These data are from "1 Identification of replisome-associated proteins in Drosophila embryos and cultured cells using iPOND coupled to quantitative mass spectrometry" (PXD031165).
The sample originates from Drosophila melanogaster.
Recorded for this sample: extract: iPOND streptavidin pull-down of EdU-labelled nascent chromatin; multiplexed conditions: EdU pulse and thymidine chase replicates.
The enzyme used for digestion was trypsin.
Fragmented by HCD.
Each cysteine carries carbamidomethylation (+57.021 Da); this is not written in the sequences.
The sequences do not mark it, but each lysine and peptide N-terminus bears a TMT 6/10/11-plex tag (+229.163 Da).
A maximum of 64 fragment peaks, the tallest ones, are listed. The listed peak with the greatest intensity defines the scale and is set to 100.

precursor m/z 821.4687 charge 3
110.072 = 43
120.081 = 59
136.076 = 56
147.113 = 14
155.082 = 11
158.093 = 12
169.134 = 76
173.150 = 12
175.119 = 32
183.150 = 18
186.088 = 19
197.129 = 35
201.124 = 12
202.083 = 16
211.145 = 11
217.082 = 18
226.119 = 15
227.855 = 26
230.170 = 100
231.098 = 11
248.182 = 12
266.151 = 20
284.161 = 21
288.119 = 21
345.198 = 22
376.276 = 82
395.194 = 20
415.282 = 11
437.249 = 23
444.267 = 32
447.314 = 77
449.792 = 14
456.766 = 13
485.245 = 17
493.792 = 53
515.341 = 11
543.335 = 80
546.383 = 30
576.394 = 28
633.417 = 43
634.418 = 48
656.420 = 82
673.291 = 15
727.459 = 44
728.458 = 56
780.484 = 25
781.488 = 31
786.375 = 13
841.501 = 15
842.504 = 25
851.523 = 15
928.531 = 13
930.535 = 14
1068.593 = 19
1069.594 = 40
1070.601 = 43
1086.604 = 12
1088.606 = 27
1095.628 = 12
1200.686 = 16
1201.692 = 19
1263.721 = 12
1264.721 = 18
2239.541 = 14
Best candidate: DVVIANSGTLPVSEAFSVAK, probability 99%
Monoisotopic mass: 2461.3834 Da; Precursor neutral mass: 2461.384 Da
Matched peaks:
immonium F	120.081
cleaved tag	230.170
PVS-H2O internal	266.151
PVS internal	284.161
SEA internal	288.119
b(1)	345.198
y(1)	376.276
b(2)	444.267
y(2)	447.314
a(3)	515.341
b(3)	543.335
y(3)	546.383
y(4)	633.417
b(4)	656.420
b(5)	727.459
y(5)	780.484
b(6)	841.501
y(6)	851.523
b(7)	928.531
b(9)-H2O	1068.593
b(9)	1086.604
y(10)	1263.721
y(10) isotope	1264.721